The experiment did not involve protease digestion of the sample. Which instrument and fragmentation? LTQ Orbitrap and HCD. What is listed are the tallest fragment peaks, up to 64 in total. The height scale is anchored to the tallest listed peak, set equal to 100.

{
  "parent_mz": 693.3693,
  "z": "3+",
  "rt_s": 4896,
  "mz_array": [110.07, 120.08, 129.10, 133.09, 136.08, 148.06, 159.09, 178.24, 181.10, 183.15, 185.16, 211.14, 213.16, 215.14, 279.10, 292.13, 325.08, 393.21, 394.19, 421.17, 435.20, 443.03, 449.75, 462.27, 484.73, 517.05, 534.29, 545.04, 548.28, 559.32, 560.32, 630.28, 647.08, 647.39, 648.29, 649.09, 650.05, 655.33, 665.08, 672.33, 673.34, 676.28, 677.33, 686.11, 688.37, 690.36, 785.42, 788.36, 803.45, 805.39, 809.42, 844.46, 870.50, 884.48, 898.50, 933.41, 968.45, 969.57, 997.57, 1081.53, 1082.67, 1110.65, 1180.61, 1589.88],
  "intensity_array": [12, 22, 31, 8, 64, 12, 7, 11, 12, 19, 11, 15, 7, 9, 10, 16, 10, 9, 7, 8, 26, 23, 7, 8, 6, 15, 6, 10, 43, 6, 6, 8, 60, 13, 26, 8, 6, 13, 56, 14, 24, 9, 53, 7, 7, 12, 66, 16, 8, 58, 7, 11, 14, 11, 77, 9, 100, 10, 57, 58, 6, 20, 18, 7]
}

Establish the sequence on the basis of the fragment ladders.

The neutral mass calculated from the precursor m/z 693.3693 and charge 3+ is 2077.086 Da.

Take water plus a proton (19.018) as the start and read the y series from the C-terminus:
y1 148.06: +129.04 = E
y2 279.10: +131.04 = M
y3 435.20: +156.10 = R
y4 548.28: +113.08 = L/I
y5 677.33: +129.05 = E
y6 805.39: +128.06 = Q
y7 968.45: +163.06 = Y
y8 1081.53: +113.08 = L/I
y9 1180.61: +99.08 = V
Delta mass, final y ion to intact peptide (MH+): 897.48 = residues left unassigned

b ions in order from the N-terminus, measured from a proton (1.007):
b2 211.14: +210.13 = possibly L/I + P
b? 462.27: +251.13 = residues left unassigned
b? 559.32: +97.05 = P
b? 785.42: +226.10 = possibly E + P
b? 898.50: +113.08 = L/I
b? 997.57: +99.07 = V
b? 1110.65: +113.08 = L/I

Sequence with mass gaps: [210.13 Da][251.13 Da]P[226.10 Da]LVLYQELRME. L stands for leucine or isoleucine, which have the same mass.

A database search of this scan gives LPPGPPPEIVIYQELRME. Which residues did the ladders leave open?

210.13: LP, 210.137 by calculation
251.13: PGP, 251.127 by calculation
226.10: PE, 226.095 by calculation
The peptide's calculated mass is 2077.092 Da.

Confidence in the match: 0.99
Marked peaks: 136.08 imm. Y, 148.06 y(1), 183.15 a(2), 185.16 internal IV-CO, 211.14 b(2), 213.16 internal IV, 279.10 y(2), 292.13 internal YQ, 394.19 y(6)-H2O^2, 421.17 internal YQE, 435.20 y(3), 462.27 b(5), 484.73 y(7)^2, 534.29 internal PPPEI, 548.28 y(4), 559.32 b(6), 677.33 y(5), 785.42 b(8), 788.36 y(6)-NH3, 805.39 y(6), 870.50 a(9), 898.50 b(9), 968.45 y(7), 969.57 a(10), 997.57 b(10), 1081.53 y(8), 1110.65 b(11), 1180.61 y(9)